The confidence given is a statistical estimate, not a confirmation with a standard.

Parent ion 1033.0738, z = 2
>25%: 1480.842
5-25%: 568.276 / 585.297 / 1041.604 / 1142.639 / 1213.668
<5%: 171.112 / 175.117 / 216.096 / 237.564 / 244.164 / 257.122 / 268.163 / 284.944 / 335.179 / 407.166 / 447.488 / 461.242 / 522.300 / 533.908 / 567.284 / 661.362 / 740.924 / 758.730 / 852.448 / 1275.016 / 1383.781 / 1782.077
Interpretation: VAANTQPGLATPAVITVTANR [90%]
PTMs: none; Molecular formula: C89H153N27O29; Calculated monoisotopic mass: 2064.1328 Da; Mass error: +0.1 ppm; Share of listed intensity explained: 92%; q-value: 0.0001; Protein: Lipopolysaccharide-responsive and beige-like anchor protein (LRBA, P50851); Location: 2523-2543; Species: Homo sapiens; Observed mass: 2064.133 Da
Annotated peaks: 175.117: y1, 461.242: y4, 661.362: y6, 1041.604: y10, 1142.639: y11, 1213.668: y12, 1383.781: y14, 1480.842: y15, 740.924: y15++, 171.112: b2, 585.297: b6, 852.448: b9, 567.284: b6-H2O, 568.276: b6-NH3, 216.096: int(NT), 257.122: int(AAN), 268.163: int(PGL)

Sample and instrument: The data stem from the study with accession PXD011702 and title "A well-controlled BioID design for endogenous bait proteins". The analysed material came from Homo sapiens. HCT116 cells, doxorubicin 1 µM and biotin 50 µM for 24 h, RIPA lysis, streptavidin bead enrichment of biotinylated proteins, on-bead trypsin digestion, label-free LC-MS/MS on Q Exactive (HCD). Sample conditions: strain: HCT116; material: cells; treatment: doxorubicin and biotin; dose: doxorubicin 1 µM; biotin 50 µM; time: 24 h; medium: McCoy's 5A with dialyzed FBS; extract: streptavidin enrichment of biotinylated proteins. Proteolysis was carried out with trypsin. Analysis was carried out on Q Exactive. Fragment m/z values are singly charged equivalents where a charge could be assigned, and as recorded otherwise.